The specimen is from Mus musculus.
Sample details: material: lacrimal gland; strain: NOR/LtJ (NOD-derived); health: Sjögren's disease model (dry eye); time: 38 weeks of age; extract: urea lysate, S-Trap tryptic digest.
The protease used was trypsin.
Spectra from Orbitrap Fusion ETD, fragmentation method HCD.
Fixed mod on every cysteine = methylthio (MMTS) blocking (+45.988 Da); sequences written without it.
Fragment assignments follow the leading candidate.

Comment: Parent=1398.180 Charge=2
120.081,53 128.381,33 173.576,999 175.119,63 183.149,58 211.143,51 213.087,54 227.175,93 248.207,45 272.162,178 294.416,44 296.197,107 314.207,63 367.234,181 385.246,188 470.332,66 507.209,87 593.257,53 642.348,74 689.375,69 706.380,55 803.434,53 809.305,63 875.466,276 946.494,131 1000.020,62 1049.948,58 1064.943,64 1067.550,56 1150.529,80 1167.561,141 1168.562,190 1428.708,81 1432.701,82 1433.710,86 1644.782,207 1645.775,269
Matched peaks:
| m/z | ion |
|---|---|
| 120.081 | F immonium |
| 175.119 | y1 |
| 227.175 | b2 |
| 272.162 | internal-LSA |
| 296.197 | b3-18 |
| 314.207 | b3 |
| 367.234 | b4-18 |
| 385.246 | b4 |
| 507.209 | internal-PLFC |
| 875.466 | y7 |
| 946.494 | y8 |
| 1432.701 | y12 |
| 1433.710 | y12 13C |
| 1644.782 | y14 |
| 1645.775 | b15-18 |
Candidates, best first:
- LLSAIPLFCFPDGNEWAPLTEYPR (confidence 90%)
Mods: only the fixed ones | Monoisotopic mass: 2794.3499 Da | Protein: DENN domain-containing protein 2D (Dennd2d, Q91VV4) | Residues: 96-119 | Residues the ladder does not order: I5-F10, P11-D12, G13-W16, P18-P23